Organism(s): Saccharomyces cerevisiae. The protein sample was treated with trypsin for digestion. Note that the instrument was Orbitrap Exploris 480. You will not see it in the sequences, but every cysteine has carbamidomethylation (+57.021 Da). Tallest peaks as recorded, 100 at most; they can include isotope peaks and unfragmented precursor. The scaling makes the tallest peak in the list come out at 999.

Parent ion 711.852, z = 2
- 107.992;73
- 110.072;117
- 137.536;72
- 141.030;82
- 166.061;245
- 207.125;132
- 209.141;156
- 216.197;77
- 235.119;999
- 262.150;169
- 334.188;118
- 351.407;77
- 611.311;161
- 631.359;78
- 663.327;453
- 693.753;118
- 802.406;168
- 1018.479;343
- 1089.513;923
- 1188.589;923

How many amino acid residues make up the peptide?
13 residues long.

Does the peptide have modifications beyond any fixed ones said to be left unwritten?
The answer is no.

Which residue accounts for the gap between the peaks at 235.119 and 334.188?
The interval measures 99.069 and matches valine (V), residue mass 99.068.

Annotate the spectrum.
y2 +SR at 262.15 | y7 at 802.41 | y9 +SE at 1018.48 | y10 +A at 1089.51 | y11 +V at 1188.59 | y12²⁺ +H at 663.33 | b2 +PH at 235.12 | b3 +V at 334.19 | a2 at 207.13 | imm H at 110.07

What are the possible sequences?
PHVASESNPIESR 99%

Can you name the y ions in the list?
y2, y7, y9, y10, y11 and y12.

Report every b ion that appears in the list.
b2 and b3.

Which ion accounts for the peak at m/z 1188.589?
m/z 1188.589 represents y11, namely the last 11 residues (VASESNPIESR), charge 1+.

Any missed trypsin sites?
None present.